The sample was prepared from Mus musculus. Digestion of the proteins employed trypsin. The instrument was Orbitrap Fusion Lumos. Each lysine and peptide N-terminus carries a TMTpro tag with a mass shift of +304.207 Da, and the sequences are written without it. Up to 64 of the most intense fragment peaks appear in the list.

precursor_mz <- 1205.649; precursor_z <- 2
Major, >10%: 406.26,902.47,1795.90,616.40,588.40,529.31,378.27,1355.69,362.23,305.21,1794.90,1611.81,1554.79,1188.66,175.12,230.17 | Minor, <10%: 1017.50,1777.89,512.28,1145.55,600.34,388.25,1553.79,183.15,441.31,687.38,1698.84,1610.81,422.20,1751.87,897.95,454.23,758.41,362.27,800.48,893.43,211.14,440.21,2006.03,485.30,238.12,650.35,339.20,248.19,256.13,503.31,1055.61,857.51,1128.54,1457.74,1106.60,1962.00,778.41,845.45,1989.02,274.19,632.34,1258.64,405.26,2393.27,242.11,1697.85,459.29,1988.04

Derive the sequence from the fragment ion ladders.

Precursor at m/z 1205.649 and 2+, hence neutral mass 2409.283 Da.

The y ions, taken from the C-terminus, build up from water plus a proton (19.018):
y1 175.12: +156.10 = R
y2 274.19: +99.07 = V
y? 529.31: +255.12 = a gap that this step does not resolve
y? 600.34: +71.03 = A
y? 687.38: +87.04 = S
y? 758.41: +71.03 = A
y? 845.45: +87.04 = S
y? 902.47: +57.02 = G
y? 1017.50: +115.03 = D
y? 1145.55: +128.05 = Q
y? 1258.64: +113.09 = L/I
y? 1355.69: +97.05 = P
y? 1553.79: +198.10 = a gap that fits P + T (order open)
y? 1610.81: +57.02 = G
y? 1697.85: +87.04 = S
y? 1794.90: +97.05 = P
From the last y ion to the intact peptide (MH+): 615.39 = a gap that this step does not resolve

With a proton (1.007) as the starting point, the b ladder from the N-terminus reads:
b1 406.26: +405.25 = T with the terminal +304.21
b2 503.31: +97.05 = P
b3 616.40: +113.09 = L/I
b5 800.48: +184.08 = a gap that fits P + S (order open)
b6 857.51: +57.03 = G
b8 1055.61: +198.10 = a gap that fits P + T (order open)

Sequence with mass gaps: TPLPSG<gap 198.10>PLQDGSASA<gap 255.12>VR. Each L may be isoleucine.

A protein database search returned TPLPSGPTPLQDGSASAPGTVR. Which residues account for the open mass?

198.10 = PT (calculated 198.100)
255.12 = PGT (calculated 255.122)
Peptide mass: 2409.282 Da (calculated).

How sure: 0.99
Fragment ions: 406.26 -> b1, 902.47 -> y10, 616.40 -> b3, 588.40 -> a3, 529.31 -> y5, 378.27 -> a1, 1355.69 -> y14, 305.21 -> cleaved tag, 1794.90 -> y19, 175.12 -> y1, 1017.50 -> y11, 512.28 -> y5-17, 1145.55 -> y12, 600.34 -> y6, 1553.79 -> y16, 183.15 -> internal PL-28, 687.38 -> y7, 1610.81 -> y17, 897.95 -> y19^2, 454.23 -> internal PLQD, 758.41 -> y8, 800.48 -> b5, 211.14 -> internal PL, 440.21 -> internal PSGPT, 485.30 -> b2-18, 238.12 -> internal GPT-18, 339.20 -> internal PLQ, 256.13 -> internal GPT, 503.31 -> b2, 1055.61 -> b8, 857.51 -> b6, 1962.00 -> b18-17, 845.45 -> y9, 274.19 -> y2, 1258.64 -> y13, 242.11 -> internal PSG, 1697.85 -> y18